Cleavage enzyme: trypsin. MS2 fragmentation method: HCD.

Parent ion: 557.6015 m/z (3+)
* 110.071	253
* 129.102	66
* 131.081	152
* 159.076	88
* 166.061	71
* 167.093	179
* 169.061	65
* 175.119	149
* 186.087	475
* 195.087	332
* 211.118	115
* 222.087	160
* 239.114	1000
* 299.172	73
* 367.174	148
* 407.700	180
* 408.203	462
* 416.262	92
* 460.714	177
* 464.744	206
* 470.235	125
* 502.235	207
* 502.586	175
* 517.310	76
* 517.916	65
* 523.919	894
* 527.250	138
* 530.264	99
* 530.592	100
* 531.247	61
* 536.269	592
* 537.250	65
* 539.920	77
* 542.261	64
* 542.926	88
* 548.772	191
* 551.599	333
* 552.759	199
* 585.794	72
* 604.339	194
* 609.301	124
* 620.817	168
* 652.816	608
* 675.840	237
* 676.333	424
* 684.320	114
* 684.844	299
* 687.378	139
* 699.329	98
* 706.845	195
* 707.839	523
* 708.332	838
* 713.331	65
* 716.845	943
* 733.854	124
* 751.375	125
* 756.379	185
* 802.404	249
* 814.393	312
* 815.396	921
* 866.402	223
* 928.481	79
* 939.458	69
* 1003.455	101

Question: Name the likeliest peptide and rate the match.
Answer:
1. THQSLTHDM(ox)STGLAR, 0.99

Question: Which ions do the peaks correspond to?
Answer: 110.071 [immonium H], 131.081 [internal TG-CO], 159.076 [internal TG], 175.119 [y1], 211.118 [a2], 239.114 [b2], 367.174 [b3], 416.262 [y4], 460.714 [b8^2], 470.235 [y9-CH4SO^2], 502.235 [y9^2], 517.310 [y5], 523.919 [y14^3], 536.269 [precursor-CH4SO^3], 551.599 [precursor-H2O^3], 552.759 [y10^2], 604.339 [y6], 609.301 [y11^2], 620.817 [y12-CH4SO^2], 652.816 [y12^2], 684.844 [y13-CH4SO^2], 687.378 [y7-CH4SO], 707.839 [y13-H2O^2], 708.332 [y13-NH3^2], 713.331 [b13^2], 716.845 [y13^2], 751.375 [y7], 802.404 [y8-CH4SO], 866.402 [y8], 939.458 [y9-CH4SO], 1003.455 [y9]